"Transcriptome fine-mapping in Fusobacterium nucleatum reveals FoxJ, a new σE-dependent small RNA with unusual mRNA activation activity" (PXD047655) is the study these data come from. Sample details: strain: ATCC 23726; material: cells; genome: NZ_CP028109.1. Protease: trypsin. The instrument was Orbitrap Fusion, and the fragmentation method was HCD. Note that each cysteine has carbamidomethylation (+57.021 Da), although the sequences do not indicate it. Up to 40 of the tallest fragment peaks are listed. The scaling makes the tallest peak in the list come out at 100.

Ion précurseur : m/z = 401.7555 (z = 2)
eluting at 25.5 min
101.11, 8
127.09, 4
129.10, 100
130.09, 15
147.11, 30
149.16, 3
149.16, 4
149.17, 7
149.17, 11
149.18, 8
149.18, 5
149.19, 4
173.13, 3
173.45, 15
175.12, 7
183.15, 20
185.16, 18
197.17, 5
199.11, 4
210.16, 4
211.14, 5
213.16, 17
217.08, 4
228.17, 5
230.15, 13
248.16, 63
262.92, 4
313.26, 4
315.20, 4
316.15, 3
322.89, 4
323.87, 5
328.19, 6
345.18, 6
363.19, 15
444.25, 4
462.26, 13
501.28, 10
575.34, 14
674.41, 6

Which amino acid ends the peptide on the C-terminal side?
Lysine (K)

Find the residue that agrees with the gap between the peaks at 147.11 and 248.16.
They sit 101.05 apart, and that matches threonine (T) (residue mass 101.05).

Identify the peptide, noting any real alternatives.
{"KVIVDTK": "99%"}

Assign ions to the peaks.
ion	m/z
a1	101.11
y1-H2O	129.10
y1-NH3	130.09
y1	147.11
int(VI-CO)	185.16
b2-H2O	210.16
b2-NH3	211.14
int(VI)	213.16
int(DT)	217.08
b2	228.17
y2-H2O	230.15
y2	248.16
a3	313.26
int(VDT)	316.15
int(IVD)	328.19
y3-H2O	345.18
y3	363.19
y4-H2O	444.25
y4	462.26
y5	575.34
y6	674.41